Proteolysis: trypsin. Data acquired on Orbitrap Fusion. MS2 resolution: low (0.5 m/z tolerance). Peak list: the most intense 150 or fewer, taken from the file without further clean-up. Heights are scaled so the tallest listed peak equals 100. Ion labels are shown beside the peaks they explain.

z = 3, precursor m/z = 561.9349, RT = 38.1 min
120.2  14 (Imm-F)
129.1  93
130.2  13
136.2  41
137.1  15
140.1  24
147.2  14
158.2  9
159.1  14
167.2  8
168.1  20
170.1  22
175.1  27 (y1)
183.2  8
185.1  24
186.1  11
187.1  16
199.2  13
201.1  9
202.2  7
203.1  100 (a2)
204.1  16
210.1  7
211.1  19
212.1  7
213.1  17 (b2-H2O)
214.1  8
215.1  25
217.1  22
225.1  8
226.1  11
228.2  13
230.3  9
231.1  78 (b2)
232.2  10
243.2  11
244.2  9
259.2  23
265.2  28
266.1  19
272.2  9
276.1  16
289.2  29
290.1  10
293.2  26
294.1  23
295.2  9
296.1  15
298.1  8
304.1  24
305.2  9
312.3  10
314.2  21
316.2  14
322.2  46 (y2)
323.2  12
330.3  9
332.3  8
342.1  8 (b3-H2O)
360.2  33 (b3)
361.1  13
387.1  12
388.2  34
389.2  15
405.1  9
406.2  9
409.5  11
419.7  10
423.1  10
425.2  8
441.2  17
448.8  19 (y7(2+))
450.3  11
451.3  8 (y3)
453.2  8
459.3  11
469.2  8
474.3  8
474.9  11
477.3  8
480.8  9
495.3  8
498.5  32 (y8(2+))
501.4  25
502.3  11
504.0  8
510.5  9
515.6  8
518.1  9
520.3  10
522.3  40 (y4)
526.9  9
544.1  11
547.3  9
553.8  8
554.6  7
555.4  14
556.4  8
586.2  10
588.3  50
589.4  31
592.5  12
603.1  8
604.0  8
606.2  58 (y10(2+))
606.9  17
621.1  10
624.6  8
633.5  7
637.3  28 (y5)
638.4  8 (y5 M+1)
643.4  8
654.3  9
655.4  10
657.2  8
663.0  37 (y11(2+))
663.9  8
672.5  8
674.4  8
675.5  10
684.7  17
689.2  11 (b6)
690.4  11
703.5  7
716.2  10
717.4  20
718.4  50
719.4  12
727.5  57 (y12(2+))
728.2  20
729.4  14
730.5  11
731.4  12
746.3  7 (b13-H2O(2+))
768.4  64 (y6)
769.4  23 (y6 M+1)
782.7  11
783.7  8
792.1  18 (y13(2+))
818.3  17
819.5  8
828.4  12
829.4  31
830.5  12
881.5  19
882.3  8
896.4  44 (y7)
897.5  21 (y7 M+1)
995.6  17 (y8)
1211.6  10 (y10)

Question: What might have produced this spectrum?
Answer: TEEISEVKMDAEFR
Certainty: 0.99